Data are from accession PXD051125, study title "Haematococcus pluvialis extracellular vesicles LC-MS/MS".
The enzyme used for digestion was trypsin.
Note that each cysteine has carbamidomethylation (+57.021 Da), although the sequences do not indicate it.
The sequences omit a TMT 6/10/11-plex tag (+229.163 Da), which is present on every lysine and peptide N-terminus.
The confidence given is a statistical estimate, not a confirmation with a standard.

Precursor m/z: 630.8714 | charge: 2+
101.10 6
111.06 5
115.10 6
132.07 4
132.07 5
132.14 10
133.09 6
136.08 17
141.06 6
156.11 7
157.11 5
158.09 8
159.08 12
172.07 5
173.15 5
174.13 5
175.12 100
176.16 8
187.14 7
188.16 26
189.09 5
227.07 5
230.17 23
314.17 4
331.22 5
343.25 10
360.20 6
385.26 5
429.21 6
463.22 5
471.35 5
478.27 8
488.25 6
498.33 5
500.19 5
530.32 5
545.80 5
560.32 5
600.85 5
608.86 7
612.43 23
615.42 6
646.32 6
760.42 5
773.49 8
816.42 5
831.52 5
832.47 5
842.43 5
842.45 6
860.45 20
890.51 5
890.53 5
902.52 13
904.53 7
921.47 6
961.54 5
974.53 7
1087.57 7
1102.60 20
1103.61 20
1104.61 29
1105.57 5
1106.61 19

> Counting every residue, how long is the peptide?
9 amino acid residues.

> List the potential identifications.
{"EEASLTLLR": "almost certain, 99%"}

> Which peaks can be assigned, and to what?
175.12 y1+, 230.17 whole tag, 860.45 b6+, 902.52 y8+, 158.09 y1-NH3+, 773.49 y7+, 488.25 b2+, 646.32 b4+, 615.42 y5+, 842.45 b6-H2O+, 331.22 a1+

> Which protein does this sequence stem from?
Uncharacterized protein (HaLaN_08444, A0A699YQW8, Haematococcus lacustris), residues 4 to 12.

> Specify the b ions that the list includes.
b2, b4 and b6.

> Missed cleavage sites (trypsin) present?
None present.